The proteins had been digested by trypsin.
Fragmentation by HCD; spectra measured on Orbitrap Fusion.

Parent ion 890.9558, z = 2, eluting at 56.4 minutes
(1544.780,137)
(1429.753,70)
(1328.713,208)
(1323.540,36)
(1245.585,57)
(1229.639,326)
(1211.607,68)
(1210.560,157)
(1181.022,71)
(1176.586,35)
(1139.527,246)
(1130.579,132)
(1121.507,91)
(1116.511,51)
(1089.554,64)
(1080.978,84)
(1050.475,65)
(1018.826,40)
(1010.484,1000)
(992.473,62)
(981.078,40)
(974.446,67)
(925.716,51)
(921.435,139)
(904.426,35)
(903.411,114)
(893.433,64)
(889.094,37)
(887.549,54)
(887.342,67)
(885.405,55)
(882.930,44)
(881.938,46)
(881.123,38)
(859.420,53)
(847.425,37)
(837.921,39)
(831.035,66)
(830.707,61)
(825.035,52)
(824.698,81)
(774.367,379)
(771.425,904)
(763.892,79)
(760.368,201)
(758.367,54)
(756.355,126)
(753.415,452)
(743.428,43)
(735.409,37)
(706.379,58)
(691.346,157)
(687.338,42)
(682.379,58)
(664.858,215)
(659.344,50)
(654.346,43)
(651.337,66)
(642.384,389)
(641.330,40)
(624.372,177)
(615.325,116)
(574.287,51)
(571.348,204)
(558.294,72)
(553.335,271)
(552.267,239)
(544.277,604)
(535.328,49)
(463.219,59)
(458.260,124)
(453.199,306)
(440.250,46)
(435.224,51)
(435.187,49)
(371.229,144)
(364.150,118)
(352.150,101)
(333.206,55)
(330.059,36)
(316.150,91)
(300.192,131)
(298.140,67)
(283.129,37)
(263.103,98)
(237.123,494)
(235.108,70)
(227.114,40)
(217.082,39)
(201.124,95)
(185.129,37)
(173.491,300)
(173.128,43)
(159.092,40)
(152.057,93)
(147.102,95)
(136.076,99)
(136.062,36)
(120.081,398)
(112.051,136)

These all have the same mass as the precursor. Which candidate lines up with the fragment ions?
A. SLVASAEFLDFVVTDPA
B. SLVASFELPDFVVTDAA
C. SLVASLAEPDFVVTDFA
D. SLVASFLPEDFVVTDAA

C, peptide SLVASLAEPDFVVTDFA.

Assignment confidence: 99%
Interpreted peaks: 120.08 [imm. F], 173.13 [a2], 185.13 [LA internal], 201.12 [b2], 217.08 [TD internal], 235.11 [DF-CO internal], 237.12 [y2], 263.10 [DF internal], 298.14 [AEP internal], 300.19 [b3], 316.15 [VTD internal], 352.15 [y3], 364.15 [TDF internal], 371.23 [b4], 435.19 [y4-H2O], 440.25 [b5-H2O], 453.20 [y4], 458.26 [b5], 463.22 [VTDF internal], 552.27 [y5], 553.34 [b6-H2O], 558.29 [PDFVV internal], 571.35 [b6], 624.37 [b7-H2O], 642.38 [b7], 651.34 [y6], 659.34 [PDFVVT internal], 743.43 [a8], 753.42 [b8-H2O], 771.43 [b8], 992.47 [y9-H2O], 1010.48 [y9], 1121.51 [y10-H2O], 1130.58 [b11], 1139.53 [y10], 1210.56 [y11], 1229.64 [b12], 1328.71 [b13], 1429.75 [b14], 1544.78 [b15]